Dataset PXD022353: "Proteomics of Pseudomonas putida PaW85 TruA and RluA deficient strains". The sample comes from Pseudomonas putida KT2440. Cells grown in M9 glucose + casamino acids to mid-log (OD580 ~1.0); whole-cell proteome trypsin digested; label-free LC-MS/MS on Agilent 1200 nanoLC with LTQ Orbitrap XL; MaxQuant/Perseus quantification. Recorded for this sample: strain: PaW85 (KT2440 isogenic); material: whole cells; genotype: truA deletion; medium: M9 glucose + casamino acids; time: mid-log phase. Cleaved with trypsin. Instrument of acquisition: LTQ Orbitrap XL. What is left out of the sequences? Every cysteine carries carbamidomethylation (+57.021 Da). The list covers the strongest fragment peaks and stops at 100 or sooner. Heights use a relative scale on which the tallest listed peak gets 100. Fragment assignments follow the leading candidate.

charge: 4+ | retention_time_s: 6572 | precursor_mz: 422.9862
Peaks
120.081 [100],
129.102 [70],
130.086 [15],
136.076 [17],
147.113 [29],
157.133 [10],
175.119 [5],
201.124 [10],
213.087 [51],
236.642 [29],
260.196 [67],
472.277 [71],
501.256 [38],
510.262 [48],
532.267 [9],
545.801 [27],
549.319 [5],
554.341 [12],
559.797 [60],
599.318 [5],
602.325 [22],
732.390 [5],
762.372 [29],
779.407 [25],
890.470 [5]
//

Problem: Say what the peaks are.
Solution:
mz,ion
147.113,y1
260.196,y2
472.277,y4
236.642,y4(2+)
599.318,b5
762.372,b6
890.470,b7
510.262,b8(2+)
559.797,b9(2+)
129.102,y1-H2O
130.086,y1-NH3
501.256,b8-H2O(2+)
157.133,a2
213.087,int. PD
136.076,immonium Y

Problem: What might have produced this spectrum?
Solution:
- ALREEYKEVVPDLK - secure

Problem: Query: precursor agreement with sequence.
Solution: Calc. m/z 422.9859, error +0.7 ppm.

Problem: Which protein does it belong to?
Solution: Ribonuclease R (rnr, Q88DE6), residues 409 to 422.